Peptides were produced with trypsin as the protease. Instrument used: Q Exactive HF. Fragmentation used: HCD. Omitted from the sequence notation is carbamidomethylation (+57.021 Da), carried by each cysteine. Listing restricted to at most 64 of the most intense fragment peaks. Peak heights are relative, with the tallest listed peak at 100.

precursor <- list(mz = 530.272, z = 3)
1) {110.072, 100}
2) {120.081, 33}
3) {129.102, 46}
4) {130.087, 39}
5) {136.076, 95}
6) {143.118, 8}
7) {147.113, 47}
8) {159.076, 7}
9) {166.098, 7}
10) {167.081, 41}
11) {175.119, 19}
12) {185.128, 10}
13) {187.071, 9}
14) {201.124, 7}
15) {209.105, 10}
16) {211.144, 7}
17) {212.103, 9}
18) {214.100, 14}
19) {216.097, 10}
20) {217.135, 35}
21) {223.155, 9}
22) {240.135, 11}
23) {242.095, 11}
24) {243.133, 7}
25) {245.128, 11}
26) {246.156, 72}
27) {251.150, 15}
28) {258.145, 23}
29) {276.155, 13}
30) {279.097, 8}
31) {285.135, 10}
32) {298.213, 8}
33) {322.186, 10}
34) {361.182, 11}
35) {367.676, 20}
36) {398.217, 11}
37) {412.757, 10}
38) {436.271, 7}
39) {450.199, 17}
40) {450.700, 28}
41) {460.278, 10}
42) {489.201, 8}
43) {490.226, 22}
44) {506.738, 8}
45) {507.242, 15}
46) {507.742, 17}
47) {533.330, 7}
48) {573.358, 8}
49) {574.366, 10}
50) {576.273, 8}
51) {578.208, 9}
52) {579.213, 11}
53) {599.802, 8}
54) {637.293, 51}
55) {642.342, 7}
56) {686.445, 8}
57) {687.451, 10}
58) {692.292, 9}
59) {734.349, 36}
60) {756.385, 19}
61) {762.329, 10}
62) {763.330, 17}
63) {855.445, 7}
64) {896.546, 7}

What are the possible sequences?
MLFHLGGVPFEDAR (0.99)

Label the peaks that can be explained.
- 110.07: immonium H
- 246.16: y2
- 637.29: y5
- 734.35: y6
- 217.14: a2
- 120.08: immonium F
- 490.23: y4
- 367.68: y6^2
- 756.39: b7
- 175.12: y1
- 245.13: b2
- 361.18: y3
- 398.22: internal-LFH
- 489.20: internal-PFED
- 642.34: b5
- 855.45: b8

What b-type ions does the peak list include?
b2, b5, b7 and b8.

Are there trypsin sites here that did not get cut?
No missed cleavages.

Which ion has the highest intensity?
m/z 110.072 represents immonium H, namely the immonium ion of histidine.

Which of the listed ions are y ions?
y1, y2, y3, y4, y5 and y6.